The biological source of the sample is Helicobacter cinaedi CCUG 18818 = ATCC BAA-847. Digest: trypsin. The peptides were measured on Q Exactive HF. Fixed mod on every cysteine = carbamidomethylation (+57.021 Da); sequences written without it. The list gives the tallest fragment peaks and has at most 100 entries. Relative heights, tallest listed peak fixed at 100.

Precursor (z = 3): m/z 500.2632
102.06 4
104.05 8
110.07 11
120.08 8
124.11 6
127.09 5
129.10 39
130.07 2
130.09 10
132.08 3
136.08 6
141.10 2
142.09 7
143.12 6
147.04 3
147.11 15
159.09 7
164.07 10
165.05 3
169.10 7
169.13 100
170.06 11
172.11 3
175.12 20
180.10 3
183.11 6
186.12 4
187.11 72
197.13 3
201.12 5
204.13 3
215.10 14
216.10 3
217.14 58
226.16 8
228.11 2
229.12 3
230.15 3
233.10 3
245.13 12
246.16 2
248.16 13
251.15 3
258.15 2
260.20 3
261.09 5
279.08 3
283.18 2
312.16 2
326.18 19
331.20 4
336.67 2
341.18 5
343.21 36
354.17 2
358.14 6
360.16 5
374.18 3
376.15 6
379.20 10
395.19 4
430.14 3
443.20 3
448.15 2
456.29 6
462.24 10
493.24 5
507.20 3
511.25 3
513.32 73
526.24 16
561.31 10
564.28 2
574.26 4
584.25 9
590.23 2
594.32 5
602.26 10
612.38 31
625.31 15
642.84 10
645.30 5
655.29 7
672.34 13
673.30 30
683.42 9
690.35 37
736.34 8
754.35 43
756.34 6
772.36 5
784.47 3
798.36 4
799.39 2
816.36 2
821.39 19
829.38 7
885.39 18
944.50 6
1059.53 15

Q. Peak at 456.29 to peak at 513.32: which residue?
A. The spacing comes out at 57.03. That corresponds to glycine (G), residue mass 57.02.

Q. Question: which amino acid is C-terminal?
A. Arginine, i.e. R.

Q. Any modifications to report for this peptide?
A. Modifications to report: none.

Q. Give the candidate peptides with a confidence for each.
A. DVPKDCTAVGIPAR, almost certain, 99%

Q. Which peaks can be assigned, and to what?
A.
y5: 513.32
a2: 187.11
y3: 343.21
y6: 612.38
int(PKDCTA): 673.30
y1: 175.12
y3-NH3: 326.18
y10: 1059.53
b2: 215.10
y12++: 642.84
int(PKDCT): 602.26
y7: 683.42
y9: 944.50
y4: 456.29
int(PKD): 341.18
y11++: 594.32
b7-H2O: 798.36
y8: 784.47
y3++: 172.11
b7: 816.36
int(DCTA): 448.15
y2: 246.16
b3: 312.16